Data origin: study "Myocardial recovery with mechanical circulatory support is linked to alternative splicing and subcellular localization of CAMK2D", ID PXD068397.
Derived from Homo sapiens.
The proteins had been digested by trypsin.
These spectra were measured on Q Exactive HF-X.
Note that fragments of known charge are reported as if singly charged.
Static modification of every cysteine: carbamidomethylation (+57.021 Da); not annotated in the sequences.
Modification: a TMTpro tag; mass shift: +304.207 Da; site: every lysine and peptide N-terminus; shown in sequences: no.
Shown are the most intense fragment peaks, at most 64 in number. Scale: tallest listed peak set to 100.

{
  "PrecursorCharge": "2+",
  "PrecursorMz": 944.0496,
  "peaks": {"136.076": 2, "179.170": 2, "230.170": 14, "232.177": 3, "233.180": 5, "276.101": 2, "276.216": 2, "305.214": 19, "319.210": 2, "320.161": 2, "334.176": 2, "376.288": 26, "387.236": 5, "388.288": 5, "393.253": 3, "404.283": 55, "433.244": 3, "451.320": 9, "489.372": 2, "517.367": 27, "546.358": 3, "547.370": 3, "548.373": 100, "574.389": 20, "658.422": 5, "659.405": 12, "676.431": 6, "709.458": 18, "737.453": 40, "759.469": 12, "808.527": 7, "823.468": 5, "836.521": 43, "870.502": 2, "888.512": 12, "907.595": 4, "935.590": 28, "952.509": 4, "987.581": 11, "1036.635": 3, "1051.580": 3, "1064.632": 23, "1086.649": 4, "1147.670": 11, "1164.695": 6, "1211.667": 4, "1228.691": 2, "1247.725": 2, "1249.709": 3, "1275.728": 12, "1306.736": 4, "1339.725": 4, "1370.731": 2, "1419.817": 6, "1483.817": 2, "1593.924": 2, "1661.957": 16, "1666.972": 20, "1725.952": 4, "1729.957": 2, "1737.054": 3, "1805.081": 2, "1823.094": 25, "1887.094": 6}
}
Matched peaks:
136.076  immonium Y
276.101  int M[Oxidation]Q
305.214  tag ion
320.161  int GYV
334.176  int LGY
376.288  a1
404.283  b1
433.244  int LGYV
451.320  y1
489.372  a2
517.367  b2
548.373  y2
574.389  b3
658.422  y3-H2O
659.405  y3-NH3
676.431  y3
709.458  a4
737.453  b4
759.469  y4-CH4SO
808.527  a5
823.468  y4
836.521  b5
888.512  y5-CH4SO
907.595  a6
935.590  b6
952.509  y5
987.581  y6-CH4SO
1036.635  a7
1051.580  y6
1064.632  b7
1086.649  y7-CH4SO
1147.670  b8-CH4SO
1211.667  b8
1249.709  y8-CH4SO
1275.728  b9-CH4SO
1306.736  y9-CH4SO
1339.725  b9
1370.731  y9
1419.817  y10-CH4SO
1483.817  y10
1887.094  precursor
Shortlist: {"VLGYVVEM[Oxidation]QPK": "confident"}
Modified residues: oxidation on M8
Molecular formula: C74[13C]14H145N15[15N]4O23S
Calculated monoisotopic mass: 1886.0833 Da
Mass error: +0.7 ppm
Cleavages seen: 10 of 10
Protein: Titin (TTN, Q8WZ42)
Protein's organism: Homo sapiens